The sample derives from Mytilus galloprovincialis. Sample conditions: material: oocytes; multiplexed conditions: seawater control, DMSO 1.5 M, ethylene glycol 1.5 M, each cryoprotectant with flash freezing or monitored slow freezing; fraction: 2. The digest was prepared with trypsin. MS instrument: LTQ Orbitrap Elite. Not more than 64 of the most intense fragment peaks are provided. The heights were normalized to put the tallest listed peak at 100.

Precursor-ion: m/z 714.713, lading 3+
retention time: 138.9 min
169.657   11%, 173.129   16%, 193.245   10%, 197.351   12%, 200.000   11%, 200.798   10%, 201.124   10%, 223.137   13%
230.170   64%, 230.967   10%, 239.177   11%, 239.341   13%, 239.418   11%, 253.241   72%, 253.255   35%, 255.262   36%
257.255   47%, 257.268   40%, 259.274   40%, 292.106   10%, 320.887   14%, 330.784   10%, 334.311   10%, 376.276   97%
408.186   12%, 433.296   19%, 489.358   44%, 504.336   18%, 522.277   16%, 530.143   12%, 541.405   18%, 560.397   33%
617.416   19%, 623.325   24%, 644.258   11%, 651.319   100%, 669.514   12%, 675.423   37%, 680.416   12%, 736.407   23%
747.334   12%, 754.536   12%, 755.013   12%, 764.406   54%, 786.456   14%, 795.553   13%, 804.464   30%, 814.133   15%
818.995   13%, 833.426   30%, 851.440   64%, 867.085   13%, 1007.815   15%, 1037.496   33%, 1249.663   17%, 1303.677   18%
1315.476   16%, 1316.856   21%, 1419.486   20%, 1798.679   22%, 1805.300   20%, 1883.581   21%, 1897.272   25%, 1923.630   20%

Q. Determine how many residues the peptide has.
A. Residues: 15.

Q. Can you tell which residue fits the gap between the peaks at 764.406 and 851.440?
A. The difference is 87.034, which corresponds to serine (S), residue mass 87.032.

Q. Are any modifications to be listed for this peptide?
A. Yes, this peptide has a TMT 6/10/11-plex tag on the N-terminus and a TMT 6/10/11-plex tag on K15.

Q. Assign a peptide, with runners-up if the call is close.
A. (+229.16)-YEELSEGTSLEDAIK(+229.16)
Confidence: confident, 99%
Also possible: none

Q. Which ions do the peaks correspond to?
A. cleaved tag at 230.17; y1 at 376.28; y2 at 489.36; b2 at 522.28; y3 at 560.40; a3 at 623.33; b3 at 651.32; y4 at 675.42; a4 at 736.41; b4 at 764.41; y5-H2O at 786.46; y5 at 804.46; b5-H2O at 833.43; b5 at 851.44; b7 at 1037.50